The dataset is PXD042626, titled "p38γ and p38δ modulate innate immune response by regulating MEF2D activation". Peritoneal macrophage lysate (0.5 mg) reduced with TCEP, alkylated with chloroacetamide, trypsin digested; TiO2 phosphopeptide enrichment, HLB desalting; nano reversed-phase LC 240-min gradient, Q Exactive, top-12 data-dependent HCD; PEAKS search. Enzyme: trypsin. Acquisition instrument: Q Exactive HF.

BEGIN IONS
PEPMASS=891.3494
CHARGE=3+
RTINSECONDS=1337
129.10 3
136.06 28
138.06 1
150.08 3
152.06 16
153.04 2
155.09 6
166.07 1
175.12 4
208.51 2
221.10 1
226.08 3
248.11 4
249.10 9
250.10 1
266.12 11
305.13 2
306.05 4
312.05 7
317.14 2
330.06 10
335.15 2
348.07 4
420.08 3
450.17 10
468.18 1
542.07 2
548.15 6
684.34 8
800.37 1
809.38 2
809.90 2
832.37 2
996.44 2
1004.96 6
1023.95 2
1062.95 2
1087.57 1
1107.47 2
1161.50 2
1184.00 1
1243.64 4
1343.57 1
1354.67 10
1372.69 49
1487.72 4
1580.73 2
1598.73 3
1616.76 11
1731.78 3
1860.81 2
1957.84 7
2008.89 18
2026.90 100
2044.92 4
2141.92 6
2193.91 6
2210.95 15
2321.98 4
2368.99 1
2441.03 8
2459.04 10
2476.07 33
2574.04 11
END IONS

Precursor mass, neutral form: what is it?
The neutral mass is 2671.026 Da, from (m/z − 1.00728) × 3.

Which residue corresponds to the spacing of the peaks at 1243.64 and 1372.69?
Difference 129.05, in line with glutamate (E) (residue mass 129.04).

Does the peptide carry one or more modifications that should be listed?
Yes, this peptide carries phosphorylation on S3 and phosphorylation on S6.

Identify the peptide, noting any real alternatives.
HQS[Phospho]DPS[Phospho]EDEDERSTSKPHSTSR (near certain)

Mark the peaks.
175.12 is y(1), 248.11 is b(2)-H2O, 249.10 is b(2)-NH3, 266.12 is b(2), 335.15 is b(3)-H3PO4, 450.17 is b(4)-H3PO4, 548.15 is b(4), 684.34 is y(6), 800.37 is y(14)-NH3²⁺, 1062.95 is y(18)²⁺, 1243.64 is y(11), 1354.67 is y(12)-H2O, 1372.69 is y(12), 1487.72 is y(13), 1598.73 is y(14)-H2O, 1616.76 is y(14), 1731.78 is y(15), 1860.81 is y(16), 2026.90 is y(18)-H3PO4, 2141.92 is y(19)-H3PO4

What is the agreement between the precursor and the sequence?
Referenced to the computed m/z of 891.3468, the error is +3.0 ppm.

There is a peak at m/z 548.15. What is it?
The ion at m/z 548.15 is b(4), corresponding to the first 4 residues (HQSD), charge 1+.

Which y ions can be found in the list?
y1, y6, y11, y12, y13, y14, y15, y16 and y18.